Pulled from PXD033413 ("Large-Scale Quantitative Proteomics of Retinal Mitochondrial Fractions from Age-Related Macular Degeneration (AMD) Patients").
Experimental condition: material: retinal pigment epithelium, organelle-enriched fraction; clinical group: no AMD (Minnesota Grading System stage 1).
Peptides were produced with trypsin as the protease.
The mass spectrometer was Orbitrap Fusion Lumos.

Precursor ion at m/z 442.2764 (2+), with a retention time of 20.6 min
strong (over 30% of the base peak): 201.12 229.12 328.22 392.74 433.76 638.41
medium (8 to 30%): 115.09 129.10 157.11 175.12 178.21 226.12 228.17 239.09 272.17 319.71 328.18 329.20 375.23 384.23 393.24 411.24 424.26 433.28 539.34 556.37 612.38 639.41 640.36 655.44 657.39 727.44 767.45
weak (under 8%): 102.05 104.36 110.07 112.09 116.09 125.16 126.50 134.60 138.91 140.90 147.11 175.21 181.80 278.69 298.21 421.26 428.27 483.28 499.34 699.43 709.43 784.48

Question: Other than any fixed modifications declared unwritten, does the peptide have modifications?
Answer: Nope.

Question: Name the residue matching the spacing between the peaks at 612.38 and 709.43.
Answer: Subtraction gives 97.05, which matches the residue mass of proline (P) (97.05).

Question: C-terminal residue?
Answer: R, that is, arginine.

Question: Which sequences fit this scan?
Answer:
1) VEVKRPR | 99%

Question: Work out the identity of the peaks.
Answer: 102.05 (Imm-E); 112.09 (Imm-R-NH3); 157.11 (y1-H2O); 175.12 (y1); 201.12 (a2); 228.17 (int VK); 229.12 (b2); 272.17 (y2); 278.69 (y4(2+)); 319.71 (y5-NH3(2+)); 328.22 (y5(2+)); 384.23 (y6-NH3(2+)); 392.74 (y6(2+)); 411.24 (y3-NH3); 428.27 (y3); 433.28 (prec-H2O(2+)); 433.76 (prec-NH3(2+)); 539.34 (y4-NH3); 556.37 (y4); 612.38 (b5); 638.41 (y5-NH3); 655.44 (y5); 709.43 (b6); 767.45 (y6-NH3); 784.48 (y6)

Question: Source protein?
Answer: Glucosidase 2 subunit beta (PRKCSH, P14314), residues 15 to 21.

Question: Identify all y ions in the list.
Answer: y1, y2, y3, y4, y5 and y6.

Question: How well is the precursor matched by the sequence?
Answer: m/z (calc) = 442.2772; error = -1.9 ppm.